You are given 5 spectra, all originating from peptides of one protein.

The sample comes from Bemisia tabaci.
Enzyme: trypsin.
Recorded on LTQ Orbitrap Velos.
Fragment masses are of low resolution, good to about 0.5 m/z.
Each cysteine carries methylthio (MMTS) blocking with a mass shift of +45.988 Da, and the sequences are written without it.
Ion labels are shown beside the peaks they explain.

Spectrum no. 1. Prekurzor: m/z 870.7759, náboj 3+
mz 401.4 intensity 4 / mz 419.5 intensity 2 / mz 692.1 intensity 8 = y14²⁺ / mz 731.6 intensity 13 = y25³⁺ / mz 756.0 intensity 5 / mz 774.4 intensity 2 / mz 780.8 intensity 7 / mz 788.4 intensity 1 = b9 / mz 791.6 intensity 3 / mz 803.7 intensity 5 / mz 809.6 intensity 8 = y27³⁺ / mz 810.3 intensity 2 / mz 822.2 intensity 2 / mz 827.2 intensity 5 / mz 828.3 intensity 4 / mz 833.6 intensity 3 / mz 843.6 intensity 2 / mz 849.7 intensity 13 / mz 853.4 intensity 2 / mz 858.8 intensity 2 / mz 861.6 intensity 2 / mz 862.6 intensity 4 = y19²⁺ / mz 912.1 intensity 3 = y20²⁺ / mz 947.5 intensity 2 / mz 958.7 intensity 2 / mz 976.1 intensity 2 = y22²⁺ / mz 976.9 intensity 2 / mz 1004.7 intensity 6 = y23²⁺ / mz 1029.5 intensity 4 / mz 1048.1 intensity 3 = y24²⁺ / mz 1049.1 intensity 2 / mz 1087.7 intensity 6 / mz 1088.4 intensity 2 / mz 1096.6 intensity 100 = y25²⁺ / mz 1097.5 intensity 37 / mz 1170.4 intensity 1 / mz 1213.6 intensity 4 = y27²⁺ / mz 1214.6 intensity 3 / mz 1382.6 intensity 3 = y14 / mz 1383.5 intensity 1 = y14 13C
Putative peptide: LASM[Oxidation]PSGGAVAAAGAPAGGAPAAEKKEEK
Probability correct: 99%
Also possible: -

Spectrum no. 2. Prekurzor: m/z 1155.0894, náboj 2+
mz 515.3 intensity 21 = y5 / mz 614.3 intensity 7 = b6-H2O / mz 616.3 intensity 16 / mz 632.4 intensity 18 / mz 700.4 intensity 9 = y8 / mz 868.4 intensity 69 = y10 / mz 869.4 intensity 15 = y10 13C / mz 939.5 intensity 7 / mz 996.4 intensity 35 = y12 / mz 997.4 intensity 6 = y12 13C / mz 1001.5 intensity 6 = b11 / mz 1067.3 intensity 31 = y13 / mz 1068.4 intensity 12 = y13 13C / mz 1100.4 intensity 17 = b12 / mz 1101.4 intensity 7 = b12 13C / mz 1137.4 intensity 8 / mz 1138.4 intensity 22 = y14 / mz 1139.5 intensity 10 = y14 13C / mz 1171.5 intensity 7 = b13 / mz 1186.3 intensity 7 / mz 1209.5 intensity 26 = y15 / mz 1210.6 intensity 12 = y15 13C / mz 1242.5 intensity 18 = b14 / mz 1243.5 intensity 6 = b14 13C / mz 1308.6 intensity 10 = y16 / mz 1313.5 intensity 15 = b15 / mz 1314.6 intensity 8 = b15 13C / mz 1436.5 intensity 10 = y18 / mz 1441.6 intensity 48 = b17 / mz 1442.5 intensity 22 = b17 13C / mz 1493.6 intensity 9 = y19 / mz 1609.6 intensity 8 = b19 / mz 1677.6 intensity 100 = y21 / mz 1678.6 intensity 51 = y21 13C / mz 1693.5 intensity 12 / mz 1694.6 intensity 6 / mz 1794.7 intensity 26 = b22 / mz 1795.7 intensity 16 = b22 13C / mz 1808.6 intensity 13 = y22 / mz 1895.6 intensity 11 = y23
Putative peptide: TKLASMPSGGAVAAAGAPAGGAPAAEK
Probability correct: 90%
Also possible: -

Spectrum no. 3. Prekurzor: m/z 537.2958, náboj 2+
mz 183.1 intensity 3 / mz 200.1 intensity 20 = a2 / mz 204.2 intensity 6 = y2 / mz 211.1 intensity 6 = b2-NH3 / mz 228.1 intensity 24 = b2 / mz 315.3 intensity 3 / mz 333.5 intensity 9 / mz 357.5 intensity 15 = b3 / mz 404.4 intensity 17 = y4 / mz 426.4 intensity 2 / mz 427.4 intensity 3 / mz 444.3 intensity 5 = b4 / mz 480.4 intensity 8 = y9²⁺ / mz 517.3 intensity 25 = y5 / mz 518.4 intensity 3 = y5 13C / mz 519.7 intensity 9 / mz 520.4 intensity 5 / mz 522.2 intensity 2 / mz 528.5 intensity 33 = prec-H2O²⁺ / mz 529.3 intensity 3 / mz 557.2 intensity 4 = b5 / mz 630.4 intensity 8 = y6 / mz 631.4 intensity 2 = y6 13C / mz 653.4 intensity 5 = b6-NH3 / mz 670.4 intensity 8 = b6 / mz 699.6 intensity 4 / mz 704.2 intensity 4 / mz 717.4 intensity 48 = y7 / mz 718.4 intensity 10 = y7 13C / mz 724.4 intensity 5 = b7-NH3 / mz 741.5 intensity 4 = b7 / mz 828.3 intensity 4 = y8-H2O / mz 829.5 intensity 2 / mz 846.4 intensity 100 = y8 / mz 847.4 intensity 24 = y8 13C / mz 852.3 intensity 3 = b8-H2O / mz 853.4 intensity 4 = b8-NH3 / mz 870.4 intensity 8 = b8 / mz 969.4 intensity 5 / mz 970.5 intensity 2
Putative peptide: NLESIIAEGK
Probability correct: 99%
Also possible: -

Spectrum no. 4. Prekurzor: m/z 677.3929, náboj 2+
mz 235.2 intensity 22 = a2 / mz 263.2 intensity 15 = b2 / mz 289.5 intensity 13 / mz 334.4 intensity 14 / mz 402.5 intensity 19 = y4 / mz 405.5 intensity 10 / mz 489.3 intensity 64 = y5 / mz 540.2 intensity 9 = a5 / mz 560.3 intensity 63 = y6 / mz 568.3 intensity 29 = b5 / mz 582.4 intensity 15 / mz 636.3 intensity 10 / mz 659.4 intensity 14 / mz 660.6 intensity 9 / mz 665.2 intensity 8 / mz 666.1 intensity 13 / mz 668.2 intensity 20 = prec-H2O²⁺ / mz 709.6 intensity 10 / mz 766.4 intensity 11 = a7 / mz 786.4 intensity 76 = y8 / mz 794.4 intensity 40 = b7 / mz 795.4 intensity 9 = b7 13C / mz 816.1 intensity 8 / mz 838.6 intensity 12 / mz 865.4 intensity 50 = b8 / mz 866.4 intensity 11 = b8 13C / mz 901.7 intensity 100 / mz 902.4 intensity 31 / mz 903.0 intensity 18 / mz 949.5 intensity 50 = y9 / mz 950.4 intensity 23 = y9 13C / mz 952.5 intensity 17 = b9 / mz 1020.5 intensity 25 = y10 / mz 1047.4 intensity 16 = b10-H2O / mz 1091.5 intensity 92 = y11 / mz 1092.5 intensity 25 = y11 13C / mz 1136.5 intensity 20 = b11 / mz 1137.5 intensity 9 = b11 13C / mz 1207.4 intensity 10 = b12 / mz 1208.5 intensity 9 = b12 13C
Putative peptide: YVAAYLLASLAAK
Probability correct: 99%
Also possible: -

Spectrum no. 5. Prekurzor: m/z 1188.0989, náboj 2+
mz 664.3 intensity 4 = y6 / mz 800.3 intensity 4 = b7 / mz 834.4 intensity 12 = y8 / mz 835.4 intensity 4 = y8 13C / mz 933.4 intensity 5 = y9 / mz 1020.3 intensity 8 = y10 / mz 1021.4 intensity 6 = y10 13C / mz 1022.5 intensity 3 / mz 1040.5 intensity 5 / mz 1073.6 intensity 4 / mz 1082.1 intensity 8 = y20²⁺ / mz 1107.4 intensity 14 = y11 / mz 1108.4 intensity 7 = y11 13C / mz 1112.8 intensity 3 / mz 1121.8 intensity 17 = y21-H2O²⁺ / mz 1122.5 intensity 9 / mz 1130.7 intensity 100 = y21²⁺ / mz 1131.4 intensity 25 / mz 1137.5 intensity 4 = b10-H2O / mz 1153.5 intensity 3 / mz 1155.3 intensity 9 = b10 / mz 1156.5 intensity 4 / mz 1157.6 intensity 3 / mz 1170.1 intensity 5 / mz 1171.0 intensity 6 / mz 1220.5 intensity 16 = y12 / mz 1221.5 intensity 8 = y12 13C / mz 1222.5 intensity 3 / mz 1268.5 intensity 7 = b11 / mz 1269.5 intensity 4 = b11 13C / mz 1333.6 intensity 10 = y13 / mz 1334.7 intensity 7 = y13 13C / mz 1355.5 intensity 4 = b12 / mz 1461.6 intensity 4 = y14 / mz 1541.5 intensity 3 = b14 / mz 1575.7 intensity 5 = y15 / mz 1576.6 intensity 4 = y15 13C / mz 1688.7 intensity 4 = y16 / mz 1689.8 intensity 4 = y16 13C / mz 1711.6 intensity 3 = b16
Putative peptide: DPTEEDINKILSSVGIESDSVK
Probability correct: 99%
Also possible: -

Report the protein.
Large ribosomal subunit protein P2 (BEMITA_LOCUS4854, A0A9P0EZK1).

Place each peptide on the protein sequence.
YVAAYLLASLAAK (3-15), DPTEEDINKILSSVGIESDSVK (16-37), NLESIIAEGK (49-58), TKLASMPSGGAVAAAGAPAGGAPAAEK (59-85), LASMPSGGAVAAAGAPAGGAPAAEKKEEK (61-89).

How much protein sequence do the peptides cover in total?
The peptides cover 76 of the 110 residues, i.e. 69%.